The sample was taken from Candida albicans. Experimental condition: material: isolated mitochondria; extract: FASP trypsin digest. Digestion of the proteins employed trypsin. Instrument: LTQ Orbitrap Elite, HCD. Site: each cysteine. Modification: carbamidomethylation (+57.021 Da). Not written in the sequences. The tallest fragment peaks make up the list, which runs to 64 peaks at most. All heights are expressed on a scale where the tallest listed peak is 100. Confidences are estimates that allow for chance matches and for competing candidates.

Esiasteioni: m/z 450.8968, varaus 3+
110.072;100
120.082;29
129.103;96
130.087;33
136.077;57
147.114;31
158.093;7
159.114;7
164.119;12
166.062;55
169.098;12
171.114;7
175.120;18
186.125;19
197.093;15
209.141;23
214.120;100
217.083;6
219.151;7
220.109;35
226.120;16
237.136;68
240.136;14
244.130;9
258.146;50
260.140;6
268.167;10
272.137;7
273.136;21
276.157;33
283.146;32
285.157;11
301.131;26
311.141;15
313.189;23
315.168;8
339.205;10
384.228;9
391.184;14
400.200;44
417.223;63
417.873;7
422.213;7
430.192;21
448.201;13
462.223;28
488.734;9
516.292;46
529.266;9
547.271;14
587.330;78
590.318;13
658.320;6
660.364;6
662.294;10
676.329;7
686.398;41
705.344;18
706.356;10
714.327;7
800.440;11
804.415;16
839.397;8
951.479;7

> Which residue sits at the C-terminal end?
The residue is lysine (K).

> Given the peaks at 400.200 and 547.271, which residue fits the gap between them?
Spacing 147.071 -> phenylalanine (F), residue mass 147.068.

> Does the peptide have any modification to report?
No reportable modification.

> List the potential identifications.
VHYFVDKADEK, 99%

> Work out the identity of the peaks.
{"immonium H": 110.07, "y1-18": 129.10, "b2": 237.14, "immonium Y": 136.08, "y2-18": 258.15, "b3": 400.20, "y1-17": 130.09, "y2": 276.16, "y1": 147.11, "immonium F": 120.08, "y4": 462.22, "a2": 209.14, "y6": 705.34, "y7": 804.42, "b4": 547.27, "y3": 391.18, "y5": 590.32, "internal HYF": 448.20, "internal DKA": 315.17, "y8": 951.48, "y10^3": 417.87}
Probably co-isolated: VNVAVGAGGR (2+), giving y1 175.12, b2 214.12, b3 313.19, b4 384.23, y5 417.22, y6 516.29, y7 587.33, y8 686.40, y9 800.44